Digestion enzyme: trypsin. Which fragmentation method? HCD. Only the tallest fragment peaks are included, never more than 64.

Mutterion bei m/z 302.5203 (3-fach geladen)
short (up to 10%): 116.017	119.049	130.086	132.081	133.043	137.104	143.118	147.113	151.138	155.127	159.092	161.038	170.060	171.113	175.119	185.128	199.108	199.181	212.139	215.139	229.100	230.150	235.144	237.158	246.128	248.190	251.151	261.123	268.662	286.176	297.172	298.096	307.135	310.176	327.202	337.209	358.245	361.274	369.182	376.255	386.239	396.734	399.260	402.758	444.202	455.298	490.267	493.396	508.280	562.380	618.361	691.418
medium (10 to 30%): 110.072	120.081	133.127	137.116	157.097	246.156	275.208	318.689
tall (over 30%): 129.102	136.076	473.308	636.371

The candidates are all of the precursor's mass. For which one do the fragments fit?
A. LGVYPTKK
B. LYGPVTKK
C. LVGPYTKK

LGVYPTKK, option A.

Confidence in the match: 99%
Fragment ions:
129.102	y1-H2O
130.086	y1-NH3
136.076	immonium Y
143.118	a2
147.113	y1
157.097	internal GV
171.113	b2
199.108	internal PT
212.139	internal TK-H2O
230.150	internal TK
237.158	y4++
261.123	internal YP
275.208	y2
310.176	y5-NH3++
318.689	y5++
327.202	internal PTK
358.245	y3-H2O
376.255	y3
396.734	y7++
455.298	y4-H2O
473.308	y4
490.267	internal YPTK
618.361	y5-H2O
636.371	y5